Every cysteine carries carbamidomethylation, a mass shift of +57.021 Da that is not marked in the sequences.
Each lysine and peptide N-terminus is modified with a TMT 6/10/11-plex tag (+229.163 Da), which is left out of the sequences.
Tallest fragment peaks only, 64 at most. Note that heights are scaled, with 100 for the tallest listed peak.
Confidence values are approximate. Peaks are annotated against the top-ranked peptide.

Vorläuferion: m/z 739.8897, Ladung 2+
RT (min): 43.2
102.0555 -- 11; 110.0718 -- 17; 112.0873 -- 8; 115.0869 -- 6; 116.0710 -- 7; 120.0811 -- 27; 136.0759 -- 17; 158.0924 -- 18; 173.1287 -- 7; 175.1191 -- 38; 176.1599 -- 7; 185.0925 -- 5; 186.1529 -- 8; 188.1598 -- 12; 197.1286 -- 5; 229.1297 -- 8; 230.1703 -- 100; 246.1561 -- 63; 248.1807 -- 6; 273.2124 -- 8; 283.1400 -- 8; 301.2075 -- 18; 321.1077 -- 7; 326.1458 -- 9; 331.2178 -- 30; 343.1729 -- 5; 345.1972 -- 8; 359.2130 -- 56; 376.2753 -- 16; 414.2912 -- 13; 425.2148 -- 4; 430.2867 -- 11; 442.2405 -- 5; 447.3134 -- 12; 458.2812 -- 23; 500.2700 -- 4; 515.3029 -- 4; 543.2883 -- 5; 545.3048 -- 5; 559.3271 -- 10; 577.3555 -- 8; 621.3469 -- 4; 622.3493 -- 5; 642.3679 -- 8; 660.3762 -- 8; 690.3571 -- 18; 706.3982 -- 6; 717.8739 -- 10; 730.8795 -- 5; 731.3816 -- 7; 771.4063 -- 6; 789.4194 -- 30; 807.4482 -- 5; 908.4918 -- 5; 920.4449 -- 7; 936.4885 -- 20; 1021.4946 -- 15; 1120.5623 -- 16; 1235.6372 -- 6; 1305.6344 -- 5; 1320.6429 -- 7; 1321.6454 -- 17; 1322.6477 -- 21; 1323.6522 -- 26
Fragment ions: immonium E at 102.0555, immonium R-NH3 at 112.0873, immonium F at 120.0811, y1-NH3 at 158.0924, y1 at 175.1191, y2-NH3 at 229.1297, whole tag at 230.1703, y2 at 246.1561, y3-NH3 at 326.1458, a1 at 331.2178, y3 at 343.1729, b1 at 359.2130, y4-NH3 at 425.2148, a2 at 430.2867, y4 at 442.2405, b2 at 458.2812, y5 at 543.2883, b3 at 559.3271, b4-H2O at 642.3679, b4 at 660.3762, y6 at 690.3571, p-H2O^2 at 730.8795, p-NH3^2 at 731.3816, b5-H2O at 771.4063, b5 at 789.4194, a6 at 908.4918, y8 at 920.4449, b6 at 936.4885, y9 at 1021.4946, y10 at 1120.5623
Candidate: EVTTEFTVD[-18.0106]AR (0.90)
Calculated mass: 1477.7616 Da
Precursor mass error: +2.2 ppm
Share of listed intensity explained: 64%
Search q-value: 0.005
Protein's organism: Mus musculus
Residues whose order the peaks leave open: none

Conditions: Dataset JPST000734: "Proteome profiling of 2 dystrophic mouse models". This one is from Mus musculus. Sample conditions: strain: C57BL/6 background; material: tibialis anterior muscle; health: mixed: healthy and Duchenne muscular dystrophy models; time: 16 weeks of age; multiplexed genotypes: wild type, mdx, mdx52 (3 mice each); fraction: IEF fraction 20. The digesting enzyme was trypsin. Mass spectrometer Q Exactive, fragmentation HCD.